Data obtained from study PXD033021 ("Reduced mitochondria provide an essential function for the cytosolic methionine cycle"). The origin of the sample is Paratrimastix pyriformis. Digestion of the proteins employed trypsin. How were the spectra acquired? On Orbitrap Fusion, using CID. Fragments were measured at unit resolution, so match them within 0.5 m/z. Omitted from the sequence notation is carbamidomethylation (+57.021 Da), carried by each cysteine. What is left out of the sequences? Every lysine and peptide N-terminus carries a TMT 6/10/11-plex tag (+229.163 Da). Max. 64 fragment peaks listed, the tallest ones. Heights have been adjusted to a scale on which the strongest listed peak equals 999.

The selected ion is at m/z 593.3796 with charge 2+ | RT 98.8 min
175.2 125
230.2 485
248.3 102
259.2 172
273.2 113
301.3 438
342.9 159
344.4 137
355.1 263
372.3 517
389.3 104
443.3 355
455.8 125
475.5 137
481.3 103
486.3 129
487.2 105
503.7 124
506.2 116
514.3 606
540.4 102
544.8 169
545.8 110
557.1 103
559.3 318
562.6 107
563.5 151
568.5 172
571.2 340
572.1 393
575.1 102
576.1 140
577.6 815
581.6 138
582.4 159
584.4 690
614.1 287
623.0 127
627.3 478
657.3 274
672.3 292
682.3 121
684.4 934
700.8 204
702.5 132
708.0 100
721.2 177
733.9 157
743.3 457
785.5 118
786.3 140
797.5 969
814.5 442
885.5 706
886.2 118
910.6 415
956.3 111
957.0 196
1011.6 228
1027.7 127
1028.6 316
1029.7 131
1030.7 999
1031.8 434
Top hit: AAAAIGILTR (99%)
PTMs: only the fixed ones; Mass error: +0.2 ppm; Backbone bonds with an ion: 9 of 9; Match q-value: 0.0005; Taxon: Paratrimastix pyriformis; Neutral mass: 1184.745 Da; Specificity: one end was not made by the enzyme; Stretches of unproven order: none
Ion assignments: 175.2 -> y1; 389.3 -> y3; 559.3 -> y5; 672.3 -> y6; 743.3 -> y7; 814.5 -> y8; 885.5 -> y9; 301.3 -> b1; 372.3 -> b2; 514.3 -> b4; 627.3 -> b5; 684.4 -> b6; 797.5 -> b7; 910.6 -> b8; 1011.6 -> b9; 273.2 -> a1; 486.3 -> a4; 443.3 -> b3 or y9 2+; 584.4 -> p-H2O 2+